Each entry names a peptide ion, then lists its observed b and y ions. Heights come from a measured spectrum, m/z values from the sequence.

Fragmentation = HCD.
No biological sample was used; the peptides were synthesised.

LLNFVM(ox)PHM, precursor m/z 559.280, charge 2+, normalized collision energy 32
m/z 150.058 I 0.09 [y1]
m/z 227.175 I 0.36 [b2]
m/z 287.117 I 0.27 [y2]
m/z 341.218 I 0.22 [b3]
m/z 384.170 I 1.00 [y3]
m/z 531.205 I 0.26 [y4]
m/z 630.274 I 0.29 [y5]
m/z 777.342 I 0.31 [y6]
m/z 891.385 I 0.78 [y7]
m/z 1004.469 I 0.09 [y8]